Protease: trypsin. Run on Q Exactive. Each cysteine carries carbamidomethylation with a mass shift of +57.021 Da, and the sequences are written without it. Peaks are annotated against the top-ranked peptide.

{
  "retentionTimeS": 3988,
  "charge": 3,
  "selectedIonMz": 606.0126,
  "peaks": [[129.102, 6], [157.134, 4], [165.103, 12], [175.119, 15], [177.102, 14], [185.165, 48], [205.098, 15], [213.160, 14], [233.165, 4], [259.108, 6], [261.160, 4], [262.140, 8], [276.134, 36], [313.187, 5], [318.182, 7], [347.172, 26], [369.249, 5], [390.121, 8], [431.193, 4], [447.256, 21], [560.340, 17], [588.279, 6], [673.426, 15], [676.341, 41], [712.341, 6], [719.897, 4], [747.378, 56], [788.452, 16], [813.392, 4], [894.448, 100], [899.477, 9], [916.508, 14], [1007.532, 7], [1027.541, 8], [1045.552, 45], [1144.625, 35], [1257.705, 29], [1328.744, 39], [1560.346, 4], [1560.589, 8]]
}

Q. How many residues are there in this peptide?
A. Its length is 16 residues.

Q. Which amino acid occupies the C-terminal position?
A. Lysine, i.e. K.

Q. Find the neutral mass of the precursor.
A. 1815.016 Da, the result of (m/z minus 1.00728) times 3.

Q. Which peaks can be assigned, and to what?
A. y2 (262.14), y4 (447.26), y5 (560.34), y6 (673.43), y7 (788.45), y8 (916.51), y9 (1045.55), y10 (1144.63), y11 (1257.71), y12 (1328.74), b2 (213.16), y1-H2O (129.10), y8-NH3 (899.48), y9-H2O (1027.54), y13-H2O++ (719.90), a2 (185.17), internal-FQ (276.13), internal-QAL (313.19), internal-FQA (347.17)

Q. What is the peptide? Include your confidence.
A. LVFQALVEQDLLGKDK (high, 99%)
Probable second peptide in the scan: GFIFAAPFADR/2 at m/z 606.31, with y1 (175.12), b2 (205.10), b3 (318.18), y6 (676.34), y7 (747.38), y8 (894.45), y9 (1007.53)